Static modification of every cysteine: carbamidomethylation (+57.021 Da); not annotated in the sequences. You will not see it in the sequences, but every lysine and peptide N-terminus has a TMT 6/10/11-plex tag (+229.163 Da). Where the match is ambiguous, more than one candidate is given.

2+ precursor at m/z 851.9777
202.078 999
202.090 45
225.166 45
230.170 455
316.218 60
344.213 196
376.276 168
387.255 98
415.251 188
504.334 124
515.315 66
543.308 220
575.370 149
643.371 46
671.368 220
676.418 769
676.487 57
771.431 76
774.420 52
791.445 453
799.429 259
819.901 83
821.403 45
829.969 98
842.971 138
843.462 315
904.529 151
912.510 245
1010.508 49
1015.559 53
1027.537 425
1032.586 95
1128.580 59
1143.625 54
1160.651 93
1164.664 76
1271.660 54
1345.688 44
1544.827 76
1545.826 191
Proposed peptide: NAQQQLN(deam)TAQK
P(correct): 0.99
Other candidates: none
Mods: deamidation on N7; Elemental formula: C66[13C]8H125N19[15N]2O24; Calculated monoisotopic mass: 1701.9415 Da; Mass error: -0.4 ppm; Neutral mass: 1701.941 Da
Annotated peaks: 230.170 [intact tag]; 316.218 [a1]; 344.213 [b1]; 376.276 [y1]; 387.255 [a2]; 415.251 [b2]; 504.334 [y2]; 515.315 [a3]; 543.308 [b3]; 575.370 [y3]; 643.371 [a4]; 671.368 [b4]; 676.418 [y4]; 771.431 [a5]; 774.420 [y5-NH3]; 791.445 [y5]; 799.429 [b5]; 842.971 [precursor-H2O²⁺]; 843.462 [precursor-NH3²⁺]; 904.529 [y6]; 912.510 [b6]; 1010.508 [b7-NH3]; 1015.559 [y7-NH3]; 1027.537 [b7]; 1032.586 [y7]; 1128.580 [b8]; 1143.625 [y8-NH3]; 1160.651 [y8]

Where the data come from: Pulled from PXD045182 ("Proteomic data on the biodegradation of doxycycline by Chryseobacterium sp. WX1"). The sample material stems from Chryseobacterium sp. P567. Protease used: trypsin. Mass spectrometer: Orbitrap Exploris 480. Fragmentation method: HCD.